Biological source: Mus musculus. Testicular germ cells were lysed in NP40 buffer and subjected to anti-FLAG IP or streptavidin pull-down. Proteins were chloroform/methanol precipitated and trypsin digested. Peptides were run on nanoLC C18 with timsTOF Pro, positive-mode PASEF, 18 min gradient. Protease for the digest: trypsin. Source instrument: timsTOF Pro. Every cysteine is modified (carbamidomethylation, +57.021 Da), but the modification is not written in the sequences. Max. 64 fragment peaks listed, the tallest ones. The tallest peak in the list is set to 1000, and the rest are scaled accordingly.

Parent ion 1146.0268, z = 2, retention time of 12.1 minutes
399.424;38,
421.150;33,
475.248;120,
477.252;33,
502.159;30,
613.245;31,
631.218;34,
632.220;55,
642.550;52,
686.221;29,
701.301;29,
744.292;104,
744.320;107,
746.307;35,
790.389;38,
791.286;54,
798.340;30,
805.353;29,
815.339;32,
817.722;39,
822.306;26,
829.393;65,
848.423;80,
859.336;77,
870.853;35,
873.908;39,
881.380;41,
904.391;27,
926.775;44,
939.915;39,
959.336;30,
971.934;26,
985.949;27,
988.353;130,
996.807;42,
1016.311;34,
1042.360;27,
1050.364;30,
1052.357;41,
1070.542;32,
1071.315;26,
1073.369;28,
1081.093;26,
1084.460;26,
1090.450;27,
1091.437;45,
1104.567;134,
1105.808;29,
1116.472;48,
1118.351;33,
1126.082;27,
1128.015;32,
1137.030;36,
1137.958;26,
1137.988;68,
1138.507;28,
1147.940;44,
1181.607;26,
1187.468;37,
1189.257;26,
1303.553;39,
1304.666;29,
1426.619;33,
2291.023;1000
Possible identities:
1. DQEEELDEQAGSIQMLEQAK (90%)
Formula: C93H151N25O40S
Calculated mass: 2290.0271 Da
Mass error: +5.2 ppm
Bond coverage: 5 of 19
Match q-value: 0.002
Species: Mus musculus
Assigned peaks: 475.248 -> y4, 631.218 -> b5, 744.292 -> b6, 859.336 -> b7, 1104.567 -> y10, 1137.030 -> p-H2O^2, 1187.468 -> b10, 2291.023 -> p